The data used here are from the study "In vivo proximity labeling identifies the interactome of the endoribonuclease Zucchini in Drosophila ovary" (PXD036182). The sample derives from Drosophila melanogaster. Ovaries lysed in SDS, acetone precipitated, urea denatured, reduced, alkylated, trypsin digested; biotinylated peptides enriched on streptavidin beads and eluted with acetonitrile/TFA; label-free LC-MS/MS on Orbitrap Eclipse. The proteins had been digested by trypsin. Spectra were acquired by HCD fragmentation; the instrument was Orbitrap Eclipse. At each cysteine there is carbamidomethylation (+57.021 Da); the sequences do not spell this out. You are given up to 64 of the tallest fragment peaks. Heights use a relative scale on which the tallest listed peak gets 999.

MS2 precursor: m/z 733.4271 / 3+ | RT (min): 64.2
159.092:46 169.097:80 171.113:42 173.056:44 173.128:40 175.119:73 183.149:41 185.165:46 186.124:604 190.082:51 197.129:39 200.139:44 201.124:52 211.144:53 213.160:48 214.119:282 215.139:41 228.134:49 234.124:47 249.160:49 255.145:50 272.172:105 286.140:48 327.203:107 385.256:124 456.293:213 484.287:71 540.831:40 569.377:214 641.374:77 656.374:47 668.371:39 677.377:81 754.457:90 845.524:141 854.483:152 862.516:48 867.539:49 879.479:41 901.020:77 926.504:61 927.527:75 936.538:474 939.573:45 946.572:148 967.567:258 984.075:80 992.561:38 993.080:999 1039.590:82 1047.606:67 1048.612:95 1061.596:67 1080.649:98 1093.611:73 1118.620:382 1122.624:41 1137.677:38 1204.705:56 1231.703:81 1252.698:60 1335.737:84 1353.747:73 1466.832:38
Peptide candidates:
* NVIATRAQLIGDTIYLALPR, almost certain
Modifications: none
Explained intensity: 81%
Neutral mass: 2197.259 Da
Order not shown by the fragments: N1-V2, T5-Q8
Peak labels: 171.113: IG internal; 173.056: GD internal; 175.119: y1; 183.149: LP-CO internal; 185.165: VI-CO internal; 186.124: a2; 197.129: TI-H2O internal; 211.144: LP internal; 213.160: VI internal; 214.119: b2; 215.139: TI internal; 255.145: y2-NH3; 272.172: y2; 286.140: IGD internal; 327.203: b3; 385.256: y3; 456.293: y4; 484.287: b9++; 540.831: b10++; 569.377: y5; 668.371: b13-H2O++; 677.377: b13++; 845.524: y7; 854.483: b8; 901.020: y16++; 927.527: y17-H2O++; 936.538: y17++; 939.573: a9; 946.572: y8; 967.567: b9; 984.075: y18-H2O++; 993.080: y18++; 1061.596: y9; 1080.649: b10; 1118.620: y10; 1137.677: b11; 1231.703: y11; 1252.698: b12; 1335.737: b13-H2O; 1353.747: b13; 1466.832: b14